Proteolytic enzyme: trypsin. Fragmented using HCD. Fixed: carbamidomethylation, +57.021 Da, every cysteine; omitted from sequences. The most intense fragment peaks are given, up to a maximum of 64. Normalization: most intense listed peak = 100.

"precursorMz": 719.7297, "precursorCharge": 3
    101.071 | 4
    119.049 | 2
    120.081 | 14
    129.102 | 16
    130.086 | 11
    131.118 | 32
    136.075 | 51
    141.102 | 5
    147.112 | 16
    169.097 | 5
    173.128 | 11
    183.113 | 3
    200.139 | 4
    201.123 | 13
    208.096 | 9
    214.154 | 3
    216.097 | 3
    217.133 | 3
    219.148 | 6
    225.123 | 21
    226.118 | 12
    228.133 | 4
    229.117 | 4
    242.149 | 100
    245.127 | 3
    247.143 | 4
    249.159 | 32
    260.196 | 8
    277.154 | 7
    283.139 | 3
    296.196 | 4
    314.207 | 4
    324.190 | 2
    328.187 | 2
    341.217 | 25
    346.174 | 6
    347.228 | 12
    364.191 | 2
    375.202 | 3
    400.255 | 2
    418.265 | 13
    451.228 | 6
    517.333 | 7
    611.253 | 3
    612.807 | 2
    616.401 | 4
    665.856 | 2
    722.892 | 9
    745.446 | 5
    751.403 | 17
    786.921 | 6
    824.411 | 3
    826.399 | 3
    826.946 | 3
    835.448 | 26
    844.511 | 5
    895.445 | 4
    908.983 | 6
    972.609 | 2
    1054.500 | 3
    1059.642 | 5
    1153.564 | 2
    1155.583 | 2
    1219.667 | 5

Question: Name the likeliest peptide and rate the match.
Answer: LQVFPAGPQCSKVEVVASLK 0.99

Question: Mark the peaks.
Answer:
- 242.149: b2
- 835.448: y16²⁺
- 341.217: b3
- 225.123: b2-NH3
- 751.403: y14²⁺
- 147.112: y1
- 129.102: y1-H2O
- 120.081: F immonium
- 201.123: y4-NH3²⁺
- 418.265: y4
- 347.228: y3
- 226.118: int PQ
- 130.086: y1-NH3
- 722.892: y13²⁺
- 260.196: y2
- 517.333: y5
- 786.921: y15²⁺
- 219.148: int VF-CO
- 908.983: y17²⁺
- 451.228: int PAGPQ
- 1219.667: y11
- 844.511: y8
- 169.097: int PA
- 1059.642: y10
- 745.446: y7
- 141.102: int PA-CO
- 101.071: Q immonium
- 247.143: int VF
- 616.401: y6
- 200.139: int QV-CO
- 228.133: int QV
- 229.117: int VE
- 217.133: int FP-CO
- 214.154: a2
- 283.139: int GPQ
- 245.127: int FP
- 375.202: int QVF
- 324.190: b3-NH3
- 972.609: y9
- 328.187: int VEV
- 665.856: y12-NH3²⁺
- 400.255: y4-H2O

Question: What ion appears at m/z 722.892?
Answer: The peak at m/z 722.892 is assigned to y13²⁺, which represents the last 13 residues (PQCSKVEVVASLK), charge 2+.

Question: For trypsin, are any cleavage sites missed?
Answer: The peptide has 1, after K12.

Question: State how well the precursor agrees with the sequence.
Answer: From the calculated m/z, 719.7294, an error of +0.4 ppm follows.

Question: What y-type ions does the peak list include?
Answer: y1, y2, y3, y4, y5, y6, y7, y8, y9, y10, y11, y13, y14, y15, y16 and y17.